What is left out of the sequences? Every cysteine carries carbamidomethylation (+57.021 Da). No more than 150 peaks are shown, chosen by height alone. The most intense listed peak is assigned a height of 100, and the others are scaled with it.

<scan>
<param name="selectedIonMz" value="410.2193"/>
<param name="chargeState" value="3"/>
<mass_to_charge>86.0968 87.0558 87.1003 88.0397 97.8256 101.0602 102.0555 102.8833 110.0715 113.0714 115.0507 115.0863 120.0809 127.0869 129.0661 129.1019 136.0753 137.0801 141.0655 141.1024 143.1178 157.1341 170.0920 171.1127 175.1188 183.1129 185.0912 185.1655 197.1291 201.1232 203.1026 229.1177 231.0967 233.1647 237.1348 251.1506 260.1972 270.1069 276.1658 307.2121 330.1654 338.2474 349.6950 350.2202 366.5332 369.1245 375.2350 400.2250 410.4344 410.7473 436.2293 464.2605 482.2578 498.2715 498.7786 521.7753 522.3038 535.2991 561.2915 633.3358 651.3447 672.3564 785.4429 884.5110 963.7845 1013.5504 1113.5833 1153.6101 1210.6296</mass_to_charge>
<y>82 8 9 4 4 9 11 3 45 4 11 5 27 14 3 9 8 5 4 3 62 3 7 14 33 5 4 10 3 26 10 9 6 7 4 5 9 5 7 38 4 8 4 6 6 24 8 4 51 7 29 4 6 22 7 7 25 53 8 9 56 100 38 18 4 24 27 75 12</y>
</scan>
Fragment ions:
86.10 imm(L/I)
87.06 a2
87.10 imm(L/I) isotope
102.06 imm(E)
110.07 imm(H)
115.05 b2
120.08 imm(F)
175.12 y1
201.12 internal EV-CO
203.10 internal TE-CO
229.12 internal EV
231.10 internal TE
237.13 internal HV
251.15 internal IH
330.17 internal TEV
350.22 internal VIH
436.23 y3
464.26 internal IHVN
498.27 y8-H2O 2+
535.30 y4
672.36 y5
785.44 y6
884.51 y7
1013.55 y8
1153.61 y10-H2O
Possible identities:
1) GGTEVIHVNFR, probability 99%
Modified residues: none; Elemental formula: C54H85N17O16; Calculated monoisotopic mass: 1227.6360 Da; Explained intensity: 56%; Neutral mass: 1227.636 Da; Stretches of unproven order: N9-F10

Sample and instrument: The analysed material came from Pseudomonas aeruginosa BWHPSA046. The sample: strain: PAO1; material: total cell lysate; extract: streptavidin enrichment of desthiobiotin-clicked proteins. enzyme=trypsin. Spectrometer: Q Exactive Plus. Processing: isotope clusters collapsed and converted to charge 1; other peaks left as measured.